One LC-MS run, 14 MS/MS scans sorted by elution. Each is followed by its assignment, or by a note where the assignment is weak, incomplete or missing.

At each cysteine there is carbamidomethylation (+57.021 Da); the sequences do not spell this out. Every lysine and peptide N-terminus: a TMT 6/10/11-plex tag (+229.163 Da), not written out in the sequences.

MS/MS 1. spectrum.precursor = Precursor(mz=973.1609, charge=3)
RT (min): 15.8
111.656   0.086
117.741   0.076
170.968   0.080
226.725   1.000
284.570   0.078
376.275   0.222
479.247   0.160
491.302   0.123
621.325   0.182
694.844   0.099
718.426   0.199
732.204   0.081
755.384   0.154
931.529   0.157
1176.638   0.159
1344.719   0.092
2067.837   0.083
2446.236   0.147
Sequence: RDVAGGGDGVQM(ox)ANPAGSTGGVNLDK
Estimated probability: 90%
Alternatives: none
Share of listed intensity explained: 44%; Cleavages seen: 9 of 25; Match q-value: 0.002; Order not shown by the fragments: R1-D8, G9-Q11, A13-N14, P15-A16, G17-T19, G20-V22, N23-L24
Ion assignments: {"y1": 376.275, "b8++": 479.247, "y2": 491.302, "b11++": 621.325, "b12++": 694.844, "y4": 718.426, "y7": 931.529, "y10": 1176.638, "y12": 1344.719}

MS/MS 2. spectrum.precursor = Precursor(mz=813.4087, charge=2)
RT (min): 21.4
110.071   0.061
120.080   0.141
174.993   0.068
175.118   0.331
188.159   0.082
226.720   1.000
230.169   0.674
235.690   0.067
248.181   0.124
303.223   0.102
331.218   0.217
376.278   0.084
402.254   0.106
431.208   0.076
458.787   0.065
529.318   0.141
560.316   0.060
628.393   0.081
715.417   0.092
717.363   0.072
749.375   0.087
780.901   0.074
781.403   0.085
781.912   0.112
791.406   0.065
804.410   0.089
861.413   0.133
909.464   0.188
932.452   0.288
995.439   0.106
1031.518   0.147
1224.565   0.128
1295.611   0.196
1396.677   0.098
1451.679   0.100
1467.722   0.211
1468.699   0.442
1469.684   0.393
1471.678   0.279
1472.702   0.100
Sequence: TAGEESGAVFCIR
Estimated probability: 99%
Alternatives: none
Share of listed intensity explained: 42%; Cleavages seen: 7 of 12; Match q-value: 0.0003; Order not shown by the fragments: G3-E5, S6-G7, F10-I12
Ion assignments: {"immonium F": 120.080, "y1": 175.118, "tag ion": 230.169, "a1": 303.223, "b1": 331.218, "b2": 402.254, "y3-NH3": 431.208, "b5": 717.363, "b7": 861.413, "y8": 909.464, "b8": 932.452, "b9": 1031.518, "y11": 1224.565, "y12": 1295.611, "b12": 1451.679}

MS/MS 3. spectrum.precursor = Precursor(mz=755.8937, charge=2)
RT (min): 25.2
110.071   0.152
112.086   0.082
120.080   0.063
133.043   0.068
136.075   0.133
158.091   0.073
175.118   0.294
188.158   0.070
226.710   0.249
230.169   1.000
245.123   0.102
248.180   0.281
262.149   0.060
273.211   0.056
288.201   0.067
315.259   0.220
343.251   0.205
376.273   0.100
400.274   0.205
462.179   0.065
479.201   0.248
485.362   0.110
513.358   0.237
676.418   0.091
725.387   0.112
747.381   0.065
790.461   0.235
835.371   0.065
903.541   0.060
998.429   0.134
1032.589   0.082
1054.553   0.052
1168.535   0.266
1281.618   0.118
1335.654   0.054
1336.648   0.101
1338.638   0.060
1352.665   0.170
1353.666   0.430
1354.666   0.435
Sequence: IGIYNIEGCSR
Estimated probability: 99%
Alternatives: none
Share of listed intensity explained: 61%; Cleavages seen: 9 of 10; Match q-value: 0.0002; Order not shown by the fragments: G8-C9
Ion assignments: {"immonium R-NH3": 112.086, "immonium C(cam)": 133.043, "immonium Y": 136.075, "y1-NH3": 158.091, "y1": 175.118, "tag ion": 230.169, "y2-NH3": 245.123, "y2": 262.149, "a1": 315.259, "b1": 343.251, "b2": 400.274, "y4-NH3": 462.179, "y4": 479.201, "a3": 485.362, "b3": 513.358, "b4": 676.418, "parent-NH3++": 747.381, "b5": 790.461, "y7": 835.371, "b6": 903.541, "y8": 998.429, "b7": 1032.589, "y10": 1168.535}

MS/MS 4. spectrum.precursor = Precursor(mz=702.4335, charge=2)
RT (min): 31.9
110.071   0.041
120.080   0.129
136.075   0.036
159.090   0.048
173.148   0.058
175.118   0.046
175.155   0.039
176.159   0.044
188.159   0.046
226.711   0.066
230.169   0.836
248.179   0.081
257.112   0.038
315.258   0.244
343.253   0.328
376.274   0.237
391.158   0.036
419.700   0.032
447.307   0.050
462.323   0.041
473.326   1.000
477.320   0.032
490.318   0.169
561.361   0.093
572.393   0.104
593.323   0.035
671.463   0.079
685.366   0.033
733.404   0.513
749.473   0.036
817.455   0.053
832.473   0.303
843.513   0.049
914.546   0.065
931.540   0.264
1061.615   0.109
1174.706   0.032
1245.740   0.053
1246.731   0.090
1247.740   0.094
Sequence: IFAGDVVPK
Estimated probability: 99%
Alternatives: none
Share of listed intensity explained: 81%; Cleavages seen: 7 of 8; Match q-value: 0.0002; Order not shown by the fragments: G4-D5
Ion assignments: {"immonium F": 120.080, "tag ion": 230.169, "a1": 315.258, "b1": 343.253, "y1": 376.274, "internal FAGD": 391.158, "a2": 462.323, "y2": 473.326, "b2": 490.318, "b3": 561.361, "y3": 572.393, "y4": 671.463, "b5": 733.404, "b6": 832.473, "y6": 843.513, "y7": 914.546, "b7": 931.540, "y8": 1061.615}

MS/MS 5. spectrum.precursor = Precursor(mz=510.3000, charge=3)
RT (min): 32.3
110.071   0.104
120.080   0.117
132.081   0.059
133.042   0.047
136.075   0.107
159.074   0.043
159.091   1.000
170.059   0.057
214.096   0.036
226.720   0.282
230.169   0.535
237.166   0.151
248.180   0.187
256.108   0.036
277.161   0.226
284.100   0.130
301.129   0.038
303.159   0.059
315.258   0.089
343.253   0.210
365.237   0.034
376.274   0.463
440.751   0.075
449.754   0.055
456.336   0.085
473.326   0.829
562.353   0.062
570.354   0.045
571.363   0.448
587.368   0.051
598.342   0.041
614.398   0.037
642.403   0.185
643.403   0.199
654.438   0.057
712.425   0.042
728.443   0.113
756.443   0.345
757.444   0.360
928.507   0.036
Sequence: LLDANWNPK
Estimated probability: 99%
Alternatives: none
Share of listed intensity explained: 65%; Cleavages seen: 8 of 8; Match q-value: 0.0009; Order not shown by the fragments: none
Ion assignments: {"immonium W": 159.091, "tag ion": 230.169, "y2++": 237.166, "internal NW": 301.129, "a1": 315.258, "b1": 343.253, "y1": 376.274, "b2": 456.336, "y2": 473.326, "b3": 571.363, "y3": 587.368, "a4": 614.398, "b4": 642.403, "a5": 728.443, "b5": 756.443}

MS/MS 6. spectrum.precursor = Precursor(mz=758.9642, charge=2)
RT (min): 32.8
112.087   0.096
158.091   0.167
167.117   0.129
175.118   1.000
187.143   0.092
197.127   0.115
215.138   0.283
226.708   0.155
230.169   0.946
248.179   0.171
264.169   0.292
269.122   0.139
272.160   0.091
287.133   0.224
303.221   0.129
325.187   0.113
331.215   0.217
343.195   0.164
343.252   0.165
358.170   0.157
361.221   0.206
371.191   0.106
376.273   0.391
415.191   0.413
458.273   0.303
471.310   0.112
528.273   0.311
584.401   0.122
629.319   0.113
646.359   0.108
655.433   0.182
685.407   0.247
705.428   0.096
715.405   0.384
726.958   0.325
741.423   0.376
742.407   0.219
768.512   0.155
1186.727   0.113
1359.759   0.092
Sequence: LQIDILSEK
Estimated probability: 75%
Alternatives: TPVTAILTDK - 10%; LQLALPM(ox)EK - 5%
More than one peptide fits the precursor and some of the fragments.
Ion assignments, taking the likeliest candidate: {"tag ion": 230.169, "b1": 343.252, "y1": 376.273, "y6-H2O++": 458.273, "b2": 471.310, "y4": 705.428}

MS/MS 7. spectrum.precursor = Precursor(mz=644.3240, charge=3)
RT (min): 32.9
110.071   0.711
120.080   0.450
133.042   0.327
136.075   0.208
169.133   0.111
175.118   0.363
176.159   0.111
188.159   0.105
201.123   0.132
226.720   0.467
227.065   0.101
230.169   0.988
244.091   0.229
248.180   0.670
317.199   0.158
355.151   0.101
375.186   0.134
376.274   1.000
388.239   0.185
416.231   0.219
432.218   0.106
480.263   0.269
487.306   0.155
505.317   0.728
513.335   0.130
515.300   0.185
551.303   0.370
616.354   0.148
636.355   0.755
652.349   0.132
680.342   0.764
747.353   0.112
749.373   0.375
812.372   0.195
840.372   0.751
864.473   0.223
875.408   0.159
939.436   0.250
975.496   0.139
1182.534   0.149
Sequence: SYAECVQDLMEK
Estimated probability: 99%
Alternatives: none
Share of listed intensity explained: 61%; Cleavages seen: 11 of 11; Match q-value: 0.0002; Order not shown by the fragments: none
Ion assignments: {"immonium C(cam)": 133.042, "immonium Y": 136.075, "tag ion": 230.169, "internal QD": 244.091, "b1": 317.199, "y1": 376.274, "b2": 480.263, "y2-H2O": 487.306, "y2": 505.317, "b3": 551.303, "y3": 636.355, "a4": 652.349, "b4": 680.342, "a5": 812.372, "b5": 840.372, "y5": 864.473, "b6": 939.436, "y6-NH3": 975.496, "b8": 1182.534}

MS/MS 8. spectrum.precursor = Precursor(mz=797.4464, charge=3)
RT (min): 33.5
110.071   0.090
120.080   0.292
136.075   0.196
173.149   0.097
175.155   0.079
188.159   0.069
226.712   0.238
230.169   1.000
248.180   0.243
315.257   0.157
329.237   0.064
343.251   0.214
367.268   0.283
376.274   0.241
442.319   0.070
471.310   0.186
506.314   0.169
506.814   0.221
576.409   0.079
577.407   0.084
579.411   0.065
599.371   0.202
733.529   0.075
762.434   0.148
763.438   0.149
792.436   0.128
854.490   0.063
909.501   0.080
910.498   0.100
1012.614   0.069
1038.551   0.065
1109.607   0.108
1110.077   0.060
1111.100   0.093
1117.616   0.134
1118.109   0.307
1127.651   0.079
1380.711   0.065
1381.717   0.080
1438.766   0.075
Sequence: LQQYFQNLDYDKK
Estimated probability: 99%
Alternatives: none
Share of listed intensity explained: 54%; Cleavages seen: 8 of 12; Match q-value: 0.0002; Order not shown by the fragments: Q6-D9, Y10-D11
Ion assignments: {"immonium F": 120.080, "immonium Y": 136.075, "tag ion": 230.169, "a1": 315.257, "b1": 343.251, "y2++": 367.268, "y1": 376.274, "b2": 471.310, "y4++": 506.314, "b3": 599.371, "y2": 733.529, "b4": 762.434, "b5": 909.501, "y5-NH3": 1109.607}

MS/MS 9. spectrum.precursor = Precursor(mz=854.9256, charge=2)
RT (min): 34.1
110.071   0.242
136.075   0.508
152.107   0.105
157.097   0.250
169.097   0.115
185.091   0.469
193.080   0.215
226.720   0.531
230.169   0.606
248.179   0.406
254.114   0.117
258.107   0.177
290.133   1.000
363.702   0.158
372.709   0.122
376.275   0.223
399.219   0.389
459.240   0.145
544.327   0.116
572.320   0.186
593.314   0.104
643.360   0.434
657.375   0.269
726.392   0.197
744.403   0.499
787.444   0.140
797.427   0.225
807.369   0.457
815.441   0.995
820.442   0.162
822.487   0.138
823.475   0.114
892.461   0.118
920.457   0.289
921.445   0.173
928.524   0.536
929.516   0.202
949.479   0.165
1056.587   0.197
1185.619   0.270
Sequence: DNLATAIQEYAPSS
Estimated probability: 99%
Alternatives: none
Share of listed intensity explained: 64%; Cleavages seen: 10 of 13; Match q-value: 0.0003; Order not shown by the fragments: D1-N2, Y10-A11
Ion assignments: {"immonium Y": 136.075, "internal PS-CO": 157.097, "internal AP": 169.097, "internal PS": 185.091, "y2": 193.080, "tag ion": 230.169, "internal QE": 258.107, "y3": 290.133, "b2": 459.240, "a3": 544.327, "b3": 572.320, "b4": 643.360, "b5-H2O": 726.392, "b5": 744.403, "a6": 787.444, "b6-H2O": 797.427, "b6": 815.441, "b7": 928.524, "b7 13C": 929.516, "b8": 1056.587, "b9": 1185.619}

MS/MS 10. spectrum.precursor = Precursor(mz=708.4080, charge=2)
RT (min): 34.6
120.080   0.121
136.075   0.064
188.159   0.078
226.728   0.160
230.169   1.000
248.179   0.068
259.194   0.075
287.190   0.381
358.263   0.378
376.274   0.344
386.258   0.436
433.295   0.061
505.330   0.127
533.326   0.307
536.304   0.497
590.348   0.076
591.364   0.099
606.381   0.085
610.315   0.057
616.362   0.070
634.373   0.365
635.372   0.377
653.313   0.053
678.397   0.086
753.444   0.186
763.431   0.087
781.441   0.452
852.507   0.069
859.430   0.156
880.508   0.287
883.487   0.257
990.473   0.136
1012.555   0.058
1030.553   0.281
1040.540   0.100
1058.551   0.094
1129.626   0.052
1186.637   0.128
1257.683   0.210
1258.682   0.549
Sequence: GVFTFVCK
Estimated probability: 99%
Alternatives: none
Share of listed intensity explained: 75%; Cleavages seen: 7 of 7; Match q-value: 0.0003; Order not shown by the fragments: none
Ion assignments: {"immonium F": 120.080, "tag ion": 230.169, "a1": 259.194, "b1": 287.190, "a2": 358.263, "y1": 376.274, "b2": 386.258, "a3": 505.330, "b3": 533.326, "y2": 536.304, "a4": 606.381, "b4-H2O": 616.362, "b4": 634.373, "y3": 635.372, "a5": 753.444, "b5-H2O": 763.431, "b5": 781.441, "a6": 852.507, "b6": 880.508, "y5": 883.487, "a7": 1012.555, "y6": 1030.553, "b7": 1040.540, "y7": 1129.626}

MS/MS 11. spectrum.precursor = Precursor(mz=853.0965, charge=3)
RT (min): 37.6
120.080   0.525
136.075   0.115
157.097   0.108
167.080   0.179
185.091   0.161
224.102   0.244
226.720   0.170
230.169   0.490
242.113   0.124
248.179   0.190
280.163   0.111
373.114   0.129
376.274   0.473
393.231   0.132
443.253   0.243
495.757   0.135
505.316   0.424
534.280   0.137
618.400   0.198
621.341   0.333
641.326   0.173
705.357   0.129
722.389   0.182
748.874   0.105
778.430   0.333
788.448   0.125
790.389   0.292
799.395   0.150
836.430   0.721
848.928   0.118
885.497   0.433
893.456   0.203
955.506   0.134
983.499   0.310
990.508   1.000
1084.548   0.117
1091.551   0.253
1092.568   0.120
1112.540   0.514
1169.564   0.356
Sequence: YIDTNFEGPSLTPDCLEK
Estimated probability: 99%
Alternatives: none
Share of listed intensity explained: 77%; Cleavages seen: 14 of 17; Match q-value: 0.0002; Order not shown by the fragments: I2-D3, P9-L11
Ion assignments: {"immonium F": 120.080, "immonium Y": 136.075, "internal PS-CO": 157.097, "internal PS-H2O": 167.080, "internal PS": 185.091, "internal GPS-H2O": 224.102, "tag ion": 230.169, "internal GPS": 242.113, "internal PDC": 373.114, "y1": 376.274, "b1": 393.231, "y6++": 495.757, "y2": 505.316, "y3": 618.400, "b3": 621.341, "b4": 722.389, "y4": 778.430, "b5": 836.430, "y5": 893.456, "a6": 955.506, "b6": 983.499, "y6": 990.508, "a7": 1084.548, "y7": 1091.551, "y7 13C": 1092.568, "b7": 1112.540, "b8": 1169.564}

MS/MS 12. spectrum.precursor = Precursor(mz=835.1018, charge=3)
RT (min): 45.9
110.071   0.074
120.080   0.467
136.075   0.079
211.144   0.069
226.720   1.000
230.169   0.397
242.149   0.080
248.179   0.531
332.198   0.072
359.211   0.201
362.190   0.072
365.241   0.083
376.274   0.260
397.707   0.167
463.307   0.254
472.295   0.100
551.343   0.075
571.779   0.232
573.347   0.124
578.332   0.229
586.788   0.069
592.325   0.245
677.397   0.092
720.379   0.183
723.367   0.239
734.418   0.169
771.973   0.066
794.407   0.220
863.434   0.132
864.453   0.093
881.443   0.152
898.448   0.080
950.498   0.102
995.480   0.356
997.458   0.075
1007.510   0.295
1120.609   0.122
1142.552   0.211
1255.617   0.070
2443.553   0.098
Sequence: FTNMASNFLQLGSEGVDSK
Estimated probability: 99%
Alternatives: none
Share of listed intensity explained: 54%; Cleavages seen: 15 of 18; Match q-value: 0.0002; Order not shown by the fragments: F1-N3, S13-E14
Ion assignments: {"immonium F": 120.080, "tag ion": 230.169, "internal LQ": 242.149, "y5-NH3++": 359.211, "y1": 376.274, "y2": 463.307, "y3": 578.332, "b3": 592.325, "y4": 677.397, "b4": 723.367, "y5": 734.418, "b5": 794.407, "b6": 881.443, "y7": 950.498, "b7": 995.480, "y8": 1007.510, "y9": 1120.609, "b8": 1142.552, "b9": 1255.617}

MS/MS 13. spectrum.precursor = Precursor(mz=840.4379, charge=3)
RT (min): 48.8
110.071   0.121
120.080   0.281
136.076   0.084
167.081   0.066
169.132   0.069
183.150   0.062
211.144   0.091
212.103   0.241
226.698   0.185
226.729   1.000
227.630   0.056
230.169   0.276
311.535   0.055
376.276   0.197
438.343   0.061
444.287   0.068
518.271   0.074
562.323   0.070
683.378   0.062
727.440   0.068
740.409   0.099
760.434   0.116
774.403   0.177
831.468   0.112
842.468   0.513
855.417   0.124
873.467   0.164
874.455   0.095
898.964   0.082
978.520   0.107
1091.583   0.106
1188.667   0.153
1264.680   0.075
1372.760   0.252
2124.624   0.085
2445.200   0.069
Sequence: FGQPDVFAYNALINGFCK
Estimated probability: 90%
Alternatives: none
Share of listed intensity explained: 27%; Cleavages seen: 7 of 17; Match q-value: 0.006; Order not shown by the fragments: F1-Q3, P4-D5, F7-A8, Y9-N14, F16-C17
Ion assignments: {"immonium F": 120.080, "immonium Y": 136.076, "tag ion": 230.169, "y1": 376.276, "b3": 562.323, "y3": 683.378, "y4": 740.409, "b5": 774.403, "b6": 873.467, "b8": 1091.583}

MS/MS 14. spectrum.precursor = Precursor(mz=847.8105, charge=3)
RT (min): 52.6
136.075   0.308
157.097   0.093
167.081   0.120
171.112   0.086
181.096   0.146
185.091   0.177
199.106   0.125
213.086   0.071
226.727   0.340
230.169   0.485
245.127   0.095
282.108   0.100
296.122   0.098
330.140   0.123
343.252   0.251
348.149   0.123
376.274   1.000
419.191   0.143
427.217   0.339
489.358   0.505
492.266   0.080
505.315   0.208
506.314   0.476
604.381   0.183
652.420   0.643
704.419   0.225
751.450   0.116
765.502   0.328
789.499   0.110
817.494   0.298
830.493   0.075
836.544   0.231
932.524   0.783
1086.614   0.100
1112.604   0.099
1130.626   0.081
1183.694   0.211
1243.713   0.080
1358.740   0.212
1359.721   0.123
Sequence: LYPTIDPTLDPSYALYLK
Estimated probability: 99%
Alternatives: none
Share of listed intensity explained: 86%; Cleavages seen: 14 of 17; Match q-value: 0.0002; Order not shown by the fragments: P3-T4, P7-T8, S12-Y13
Ion assignments: {"immonium Y": 136.075, "internal PS-CO": 157.097, "internal PS-H2O": 167.081, "internal PT-CO": 171.112, "internal PT-H2O": 181.096, "internal PS": 185.091, "internal PT": 199.106, "internal DP": 213.086, "tag ion": 230.169, "internal PSY-H2O": 330.140, "b1": 343.252, "internal PSY": 348.149, "y1": 376.274, "internal PSYA": 419.191, "internal PTID": 427.217, "y2": 489.358, "b2": 506.314, "y3": 652.420, "b4": 704.419, "y4": 765.502, "a5": 789.499, "b5": 817.494, "y5": 836.544, "b6": 932.524, "y7": 1086.614, "b8-H2O": 1112.604, "b8": 1130.626, "y8": 1183.694, "b9": 1243.713, "b10": 1358.740, "b10 13C": 1359.721}

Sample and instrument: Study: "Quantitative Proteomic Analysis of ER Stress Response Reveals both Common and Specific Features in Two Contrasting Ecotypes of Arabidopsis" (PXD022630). The sample was taken from Arabidopsis thaliana. The sample: material: whole seedlings. Proteins were subjected to digestion with trypsin. MS2 spectra: HCD, acquired on Q Exactive.